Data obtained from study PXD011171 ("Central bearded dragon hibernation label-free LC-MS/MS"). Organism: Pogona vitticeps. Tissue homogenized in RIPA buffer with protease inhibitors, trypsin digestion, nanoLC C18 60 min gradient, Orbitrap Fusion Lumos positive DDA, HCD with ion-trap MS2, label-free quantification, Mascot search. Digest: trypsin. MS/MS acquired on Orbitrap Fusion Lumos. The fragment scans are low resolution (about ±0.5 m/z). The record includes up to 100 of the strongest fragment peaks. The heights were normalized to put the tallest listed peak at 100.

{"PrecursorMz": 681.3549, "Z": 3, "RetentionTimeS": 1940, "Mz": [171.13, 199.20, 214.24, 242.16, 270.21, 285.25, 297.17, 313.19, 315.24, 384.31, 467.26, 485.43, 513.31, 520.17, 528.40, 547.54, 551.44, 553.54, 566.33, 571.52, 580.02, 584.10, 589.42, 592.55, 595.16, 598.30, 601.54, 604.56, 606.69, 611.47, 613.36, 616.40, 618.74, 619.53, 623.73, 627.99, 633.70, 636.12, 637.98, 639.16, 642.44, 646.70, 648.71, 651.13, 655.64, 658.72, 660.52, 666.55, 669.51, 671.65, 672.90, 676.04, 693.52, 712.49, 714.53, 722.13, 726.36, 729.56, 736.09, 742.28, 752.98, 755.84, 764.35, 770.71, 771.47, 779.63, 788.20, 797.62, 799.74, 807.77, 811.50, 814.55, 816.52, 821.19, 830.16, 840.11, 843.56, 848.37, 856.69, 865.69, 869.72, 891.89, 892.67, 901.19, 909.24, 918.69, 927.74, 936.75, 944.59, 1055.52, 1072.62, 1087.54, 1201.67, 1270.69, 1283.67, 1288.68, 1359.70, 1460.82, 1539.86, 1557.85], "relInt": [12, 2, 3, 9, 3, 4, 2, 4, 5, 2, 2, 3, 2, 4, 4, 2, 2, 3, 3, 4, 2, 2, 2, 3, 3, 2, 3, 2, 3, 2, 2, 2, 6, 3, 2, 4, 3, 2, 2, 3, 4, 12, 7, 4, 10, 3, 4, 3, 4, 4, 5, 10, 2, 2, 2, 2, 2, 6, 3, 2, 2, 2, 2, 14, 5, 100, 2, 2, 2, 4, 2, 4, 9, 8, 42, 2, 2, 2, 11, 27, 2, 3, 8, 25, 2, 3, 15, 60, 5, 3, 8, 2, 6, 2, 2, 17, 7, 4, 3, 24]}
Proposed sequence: AVAAATPTASEQQSSNGPVKK
Estimated confidence: near certain, 99%
Alternatives: none
Elemental formula: C85H144N26O32 | Precursor error: -0.6 ppm | Matched intensity: 67% | Bonds covered: 15 of 20 | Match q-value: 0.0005 | Protein: Beta-sarcoglycan (SGCB, A0A6J0TPS2) | Measured neutral mass: 2041.043 Da | Residues whose order the peaks leave open: A1-V2, G17-K21
Interpreted peaks:
171.13 → b2+
214.24 → a3+
242.16 → b3+
285.25 → a4+
313.19 → b4+
384.31 → b5+
467.26 → b6-H2O+
485.43 → b6+
528.40 → y5+
601.54 → y11++
642.44 → y6+
729.56 → y7+
770.71 → y15-H2O++
779.63 → y15++
816.52 → y8+
821.19 → y16-H2O++
830.16 → y16++
856.69 → y17-H2O++
865.69 → y17++
901.19 → y18++
927.74 → y19-H2O++
936.75 → y19++
944.59 → y9+
1072.62 → y10+
1201.67 → y11+
1288.68 → y12+
1359.70 → y13+
1460.82 → y14+
1539.86 → y15-H2O+
1557.85 → y15+